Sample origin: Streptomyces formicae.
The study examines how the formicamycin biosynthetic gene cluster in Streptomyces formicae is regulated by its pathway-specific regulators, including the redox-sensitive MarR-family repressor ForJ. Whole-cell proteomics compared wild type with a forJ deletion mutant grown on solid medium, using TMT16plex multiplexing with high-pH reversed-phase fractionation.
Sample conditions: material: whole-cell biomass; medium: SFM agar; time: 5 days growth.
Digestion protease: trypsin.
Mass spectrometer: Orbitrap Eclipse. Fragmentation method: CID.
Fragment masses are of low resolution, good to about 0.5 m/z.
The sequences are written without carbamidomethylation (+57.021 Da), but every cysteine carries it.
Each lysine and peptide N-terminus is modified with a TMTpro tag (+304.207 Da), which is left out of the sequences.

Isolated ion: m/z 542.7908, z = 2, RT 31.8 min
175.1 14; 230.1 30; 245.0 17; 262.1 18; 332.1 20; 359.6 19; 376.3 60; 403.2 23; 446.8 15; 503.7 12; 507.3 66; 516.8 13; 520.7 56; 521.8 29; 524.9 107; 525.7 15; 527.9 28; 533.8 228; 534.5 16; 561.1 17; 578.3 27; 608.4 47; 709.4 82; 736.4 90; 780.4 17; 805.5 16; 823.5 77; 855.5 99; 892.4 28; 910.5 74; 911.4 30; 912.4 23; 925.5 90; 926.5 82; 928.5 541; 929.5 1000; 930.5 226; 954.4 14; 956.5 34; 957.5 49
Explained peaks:
533.8  precursor-H2O^2
736.4  b4
709.4  y6
823.5  b5
910.5  b6
507.3  b2
376.3  b1
608.4  b3
911.4  b6+i
230.1  y4-H2O^2
892.4  b6-H2O
578.3  y5
332.1  y3-NH3
805.5  b5-H2O
Match: AMTQSSR 0.99
Chemical formula: C37[13C]7H78N12[15N]2O15S
Precursor mass error: +0.3 ppm
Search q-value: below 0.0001
Protein match: O-methyltransferase (KY5_6672c, A0A291QIR9)
Protein positions: 156-162
Neutral mass: 1083.567 Da